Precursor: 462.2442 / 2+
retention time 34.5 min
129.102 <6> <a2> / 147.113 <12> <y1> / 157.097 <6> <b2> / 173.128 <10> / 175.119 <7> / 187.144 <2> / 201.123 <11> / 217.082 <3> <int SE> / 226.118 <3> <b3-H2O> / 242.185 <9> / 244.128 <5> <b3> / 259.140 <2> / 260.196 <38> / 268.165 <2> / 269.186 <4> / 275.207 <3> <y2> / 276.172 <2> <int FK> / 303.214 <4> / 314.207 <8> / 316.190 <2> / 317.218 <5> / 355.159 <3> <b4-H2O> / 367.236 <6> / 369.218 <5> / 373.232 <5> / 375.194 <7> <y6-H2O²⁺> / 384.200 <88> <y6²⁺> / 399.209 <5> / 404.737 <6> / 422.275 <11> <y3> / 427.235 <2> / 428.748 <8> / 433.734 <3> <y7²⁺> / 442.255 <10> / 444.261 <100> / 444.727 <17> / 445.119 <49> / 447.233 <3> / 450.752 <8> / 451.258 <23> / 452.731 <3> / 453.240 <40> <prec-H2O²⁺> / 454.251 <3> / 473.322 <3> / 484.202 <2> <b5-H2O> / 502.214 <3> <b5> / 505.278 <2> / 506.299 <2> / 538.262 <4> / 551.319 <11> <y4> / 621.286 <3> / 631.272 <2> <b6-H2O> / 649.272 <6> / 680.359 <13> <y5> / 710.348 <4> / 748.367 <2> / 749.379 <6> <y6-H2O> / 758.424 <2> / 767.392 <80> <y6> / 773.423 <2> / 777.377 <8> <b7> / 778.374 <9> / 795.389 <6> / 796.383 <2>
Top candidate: GVSEQ[Deamidated]FKK
Conf.: 99%
Monoisotopic mass: 922.4760 Da
Precursor mass error: -2.3 ppm
Intensity explained: 44%
Cleavages seen: 7 of 7
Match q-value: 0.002

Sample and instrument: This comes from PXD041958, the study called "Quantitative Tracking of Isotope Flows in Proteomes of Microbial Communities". The study develops a proteomic stable isotope probing method that identifies and quantifies 15N incorporation into thousands of proteins from microbial community samples. It was validated with acid mine drainage biofilm standards of known 15N enrichment and then used to follow 15N flow from established into regrowing biofilms over time. These runs are repeat injections of one dynamic SIP sample at the first time point. Conditions of this sample: organism: acid mine drainage microbial community; material: biofilm; time: time point 0; setting: laboratory bioreactor, 40 °C, aerobic. Enzymatic digestion was performed using trypsin. Run on LTQ Orbitrap Velos, fragmented with CID.